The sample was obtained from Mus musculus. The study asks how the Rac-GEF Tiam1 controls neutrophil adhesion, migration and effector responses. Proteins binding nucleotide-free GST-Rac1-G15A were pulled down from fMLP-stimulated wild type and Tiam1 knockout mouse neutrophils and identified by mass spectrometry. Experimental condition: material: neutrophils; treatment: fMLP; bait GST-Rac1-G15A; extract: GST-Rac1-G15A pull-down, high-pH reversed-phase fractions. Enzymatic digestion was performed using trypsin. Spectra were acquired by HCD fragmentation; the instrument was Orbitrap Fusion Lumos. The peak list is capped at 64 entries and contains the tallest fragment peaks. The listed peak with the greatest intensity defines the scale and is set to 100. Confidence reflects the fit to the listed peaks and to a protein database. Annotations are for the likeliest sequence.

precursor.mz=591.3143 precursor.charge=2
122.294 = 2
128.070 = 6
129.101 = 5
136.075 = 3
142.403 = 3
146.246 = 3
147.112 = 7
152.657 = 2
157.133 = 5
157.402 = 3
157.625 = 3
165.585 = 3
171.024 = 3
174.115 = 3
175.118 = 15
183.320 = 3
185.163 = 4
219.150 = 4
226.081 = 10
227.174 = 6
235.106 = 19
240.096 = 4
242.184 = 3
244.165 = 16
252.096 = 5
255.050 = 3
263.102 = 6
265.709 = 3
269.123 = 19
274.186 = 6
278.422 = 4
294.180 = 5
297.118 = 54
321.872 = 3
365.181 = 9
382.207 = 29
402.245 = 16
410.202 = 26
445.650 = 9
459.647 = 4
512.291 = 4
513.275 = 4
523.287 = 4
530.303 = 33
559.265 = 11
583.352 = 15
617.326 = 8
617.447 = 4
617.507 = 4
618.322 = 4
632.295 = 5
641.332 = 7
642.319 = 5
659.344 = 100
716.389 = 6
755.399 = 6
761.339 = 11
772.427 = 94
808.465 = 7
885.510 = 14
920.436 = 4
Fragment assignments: 175.118: y1, 274.186: y2, 402.245: y3, 530.303: y4, 659.344: y5, 772.427: y6, 885.510: y7, 226.081: b2, 297.118: b3, 410.202: b4, 523.287: b5, 512.291: y4-H2O, 513.275: y4-NH3, 641.332: y5-H2O, 642.319: y5-NH3, 755.399: y6-NH3, 269.123: a3, 382.207: a4, 227.174: LL internal
Interpretation: (-17.03)-QNALLEQQVR
Certainty: confident
Lower-ranked matches: none in contention
Formula: C50H84N16O17; Matched intensity: 66%; Source protein: Protein max (Max, P28574); Residues: 91-100; Observed mass: 1180.614 Da